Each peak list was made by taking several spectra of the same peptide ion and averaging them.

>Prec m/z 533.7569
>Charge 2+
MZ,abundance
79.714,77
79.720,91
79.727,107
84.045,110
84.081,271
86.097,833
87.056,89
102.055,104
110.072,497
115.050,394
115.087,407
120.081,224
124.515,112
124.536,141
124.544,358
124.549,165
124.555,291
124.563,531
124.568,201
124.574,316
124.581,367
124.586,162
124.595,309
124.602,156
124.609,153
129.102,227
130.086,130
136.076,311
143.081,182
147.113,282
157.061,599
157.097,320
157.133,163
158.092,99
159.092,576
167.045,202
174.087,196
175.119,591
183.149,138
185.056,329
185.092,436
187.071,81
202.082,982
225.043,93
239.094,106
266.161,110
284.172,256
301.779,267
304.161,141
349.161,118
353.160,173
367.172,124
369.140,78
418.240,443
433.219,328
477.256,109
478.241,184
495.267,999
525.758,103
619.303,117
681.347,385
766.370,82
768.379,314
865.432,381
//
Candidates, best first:
1. SNPSWPNHK (confidence 99%)
Backbone bonds with an ion: 6 of 8 | Source protein: Aspartate aminotransferase (aspC, P00509) | Position in protein: 126-134
Annotation: imm K-NH3 84.081; imm N 87.056; imm H 110.072; y1-H2O+ 129.102; y1-NH3+ 130.086; y1+ 147.113; imm W 159.092; a2+ 174.087; b2-NH3+ 185.056; b2+ 202.082; y2-H2O+ 266.161; y2+ 284.172; int. PNH 349.161; b4-NH3+ 369.140; y7++ 433.219; y4-H2O+ 477.256; y4-NH3+ 478.241; y4+ 495.267; y5+ 681.347; y6+ 768.379; y7+ 865.432

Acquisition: Organism of origin: Escherichia coli. Precursors were fragmented using HCD.